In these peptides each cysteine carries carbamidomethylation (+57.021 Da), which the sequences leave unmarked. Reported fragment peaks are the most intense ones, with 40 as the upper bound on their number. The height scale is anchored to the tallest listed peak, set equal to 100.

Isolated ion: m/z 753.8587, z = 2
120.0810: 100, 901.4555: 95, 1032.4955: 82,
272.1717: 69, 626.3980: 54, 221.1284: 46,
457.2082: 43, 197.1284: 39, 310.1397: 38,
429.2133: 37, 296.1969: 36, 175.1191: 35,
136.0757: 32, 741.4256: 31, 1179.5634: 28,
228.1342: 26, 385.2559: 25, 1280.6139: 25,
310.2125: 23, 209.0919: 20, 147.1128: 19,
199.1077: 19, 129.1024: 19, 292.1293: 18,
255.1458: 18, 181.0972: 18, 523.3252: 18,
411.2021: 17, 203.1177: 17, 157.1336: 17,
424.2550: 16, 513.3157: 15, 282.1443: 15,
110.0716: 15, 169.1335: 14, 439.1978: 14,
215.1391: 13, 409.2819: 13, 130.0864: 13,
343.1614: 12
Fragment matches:
175.12: y1+
272.17: y2+
385.26: y3+
513.32: y4+
626.40: y5+
741.43: y6+
901.46: y7+
1032.50: y8+
1179.56: y9+
1280.61: y10+
255.15: y2-NH3+
209.09: b2-H2O+
310.14: b3-H2O+
457.21: b4-H2O+
199.11: a2+
120.08: imm(F)
Rank 1: EPTFMCDLQLPR
Estimated confidence: 0.99
Chemical formula: C65H103N17O20S2; Error: +1.4 ppm; Bond coverage: 10 of 11; Measured neutral mass: 1505.703 Da; Order taken from the database: E1-P2

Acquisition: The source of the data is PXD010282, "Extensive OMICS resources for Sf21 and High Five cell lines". Species in the dataset: Spodoptera frugiperda and Trichoplusia ni. Recorded for this sample: strain: Sf21; material: cells; extract: tryptic peptides, high pH reversed-phase prefractionated; method: MaxQuant Andromeda peak list, HCD FTMS. Digest: trypsin. Fragments with a clear isotope pattern were recalculated as singly charged ions.